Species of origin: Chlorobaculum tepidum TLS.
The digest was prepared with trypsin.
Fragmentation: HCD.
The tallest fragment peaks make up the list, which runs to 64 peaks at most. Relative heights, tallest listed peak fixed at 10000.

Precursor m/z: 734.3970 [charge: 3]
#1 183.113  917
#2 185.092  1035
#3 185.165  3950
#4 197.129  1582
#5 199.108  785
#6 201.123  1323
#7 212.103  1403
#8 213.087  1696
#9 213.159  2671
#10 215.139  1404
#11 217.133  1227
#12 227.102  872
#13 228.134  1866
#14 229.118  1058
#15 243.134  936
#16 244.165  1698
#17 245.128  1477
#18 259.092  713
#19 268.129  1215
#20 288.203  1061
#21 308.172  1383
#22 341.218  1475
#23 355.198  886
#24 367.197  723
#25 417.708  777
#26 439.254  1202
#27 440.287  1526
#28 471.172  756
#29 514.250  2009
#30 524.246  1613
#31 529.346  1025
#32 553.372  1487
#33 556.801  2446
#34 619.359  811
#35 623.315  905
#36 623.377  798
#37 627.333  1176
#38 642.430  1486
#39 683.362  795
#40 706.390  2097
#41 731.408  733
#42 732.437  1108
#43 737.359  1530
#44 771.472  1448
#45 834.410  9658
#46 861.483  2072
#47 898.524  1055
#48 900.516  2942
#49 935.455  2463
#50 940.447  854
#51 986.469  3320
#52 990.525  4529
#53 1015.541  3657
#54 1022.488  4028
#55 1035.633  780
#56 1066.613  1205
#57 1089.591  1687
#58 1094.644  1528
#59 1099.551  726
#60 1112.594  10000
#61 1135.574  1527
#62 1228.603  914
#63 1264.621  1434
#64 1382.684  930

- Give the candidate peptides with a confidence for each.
  VILNLPSTVELSTPNVYADR (prob. 0.99)

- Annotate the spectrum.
  y4 (524.25) | y5 (623.32) | y6 (737.36) | y7 (834.41) | y7²⁺ (417.71) | y8 (935.46) | y9 (1022.49) | y10 (1135.57) | y11 (1264.62) | b2 (213.16) | b4 (440.29) | b5 (553.37) | b10 (1066.61) | a2 (185.17) | internal ILN (341.22) | internal PSTVE (514.25) | internal PSTVEL (627.33)

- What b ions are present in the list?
  b2, b4, b5 and b10.